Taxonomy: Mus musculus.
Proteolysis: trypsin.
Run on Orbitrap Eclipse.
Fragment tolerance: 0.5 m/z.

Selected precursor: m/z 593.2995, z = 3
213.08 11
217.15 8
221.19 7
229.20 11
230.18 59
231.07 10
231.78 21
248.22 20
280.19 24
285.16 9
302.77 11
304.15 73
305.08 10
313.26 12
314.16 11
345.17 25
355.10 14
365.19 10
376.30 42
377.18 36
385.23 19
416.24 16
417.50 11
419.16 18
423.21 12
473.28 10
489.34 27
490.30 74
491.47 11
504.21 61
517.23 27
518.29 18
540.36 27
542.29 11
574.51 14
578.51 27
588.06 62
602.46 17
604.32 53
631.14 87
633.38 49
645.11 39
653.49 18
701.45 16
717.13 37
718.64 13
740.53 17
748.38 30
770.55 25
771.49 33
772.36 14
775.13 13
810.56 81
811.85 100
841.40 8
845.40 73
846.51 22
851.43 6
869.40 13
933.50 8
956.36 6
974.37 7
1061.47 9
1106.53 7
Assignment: [TMT6plex]-M[Oxidation]INLSEPDTIDER
Probability: 99%
Chemical formula: C71[13C]4H125N18[15N]O28S; Precursor error: +0.0 ppm; Protein match: Plastin-1 (Pls1, Q3V0K9); Protein's organism: Mus musculus; Precursor neutral mass: 1776.877 Da
Fragment assignments:
304.15 → y2
419.16 → y3
423.21 → y7 2+
490.30 → b2
491.47 → b2 isotope
588.06 → y10 2+
604.32 → b3
633.38 → y5
645.11 → y11 2+
701.45 → y12 2+
748.38 → y6
845.40 → y7
846.51 → y7 isotope
933.50 → b6
956.36 → y8-H2O
974.37 → y8
1061.47 → y9